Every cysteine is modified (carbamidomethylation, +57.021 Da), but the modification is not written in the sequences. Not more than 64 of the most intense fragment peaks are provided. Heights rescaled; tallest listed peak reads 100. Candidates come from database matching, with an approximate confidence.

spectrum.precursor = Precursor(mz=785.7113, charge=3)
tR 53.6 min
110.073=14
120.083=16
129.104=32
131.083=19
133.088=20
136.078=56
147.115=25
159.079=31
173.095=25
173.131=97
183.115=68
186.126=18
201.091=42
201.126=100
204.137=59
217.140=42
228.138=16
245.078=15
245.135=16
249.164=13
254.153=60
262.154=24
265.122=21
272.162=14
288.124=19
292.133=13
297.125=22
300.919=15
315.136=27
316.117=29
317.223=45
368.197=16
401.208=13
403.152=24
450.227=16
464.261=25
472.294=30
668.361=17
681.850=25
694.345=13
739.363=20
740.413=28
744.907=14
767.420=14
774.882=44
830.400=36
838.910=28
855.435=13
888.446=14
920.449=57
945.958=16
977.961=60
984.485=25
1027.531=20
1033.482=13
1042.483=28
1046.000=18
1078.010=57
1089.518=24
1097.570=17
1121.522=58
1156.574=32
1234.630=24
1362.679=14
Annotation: 147.115 [y1], 204.137 [y2], 317.223 [y3], 464.261 [y4], 740.413 [y6], 855.435 [y7], 984.485 [y8], 1097.570 [y9], 1234.630 [y10], 1362.679 [y12], 681.850 [y12^2], 739.363 [y13^2], 774.882 [y14^2], 838.910 [y15^2], 920.449 [y16^2], 977.961 [y17^2], 1042.483 [y18^2], 1078.010 [y19^2], 1121.522 [y20^2], 201.126 [b2], 272.162 [b3], 401.208 [b4], 129.104 [y1-H2O], 186.126 [y2-H2O], 830.400 [y15-NH3^2], 888.446 [y16-CH4SO^2], 945.958 [y17-CH4SO^2], 1033.482 [y18-H2O^2], 1046.000 [y19-CH4SO^2], 1089.518 [y20-CH4SO^2], 183.115 [b2-H2O], 254.153 [b3-H2O], 173.131 [a2], 131.083 [internal-SA-CO], 159.079 [internal-SA], 173.095 [internal-AE-CO], 201.091 [internal-AE], 245.078 [internal-ED], 288.124 [internal-SAE], 292.133 [internal-YQ], 315.136 [internal-QAD], 316.117 [internal-AED], 403.152 [internal-SAED], 110.073 [imm H], 136.078 [imm Y]
Assignment: ISAEDYQADGAHLEDYLM[+15.9949]IGK
Conf.: 0.99
Modified residues: oxidation on M18
Error: +16.3 ppm
Intensity explained: 80%
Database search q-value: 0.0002
Residues the ladder does not order: G10-A11, Y16-L17

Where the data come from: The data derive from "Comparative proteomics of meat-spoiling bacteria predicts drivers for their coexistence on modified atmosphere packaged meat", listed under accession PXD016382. Sample conditions: material: bacterial cells; medium: meat simulation medium; time: exponential growth phase. The protease here was trypsin. These are HCD spectra acquired on Q Exactive HF-X.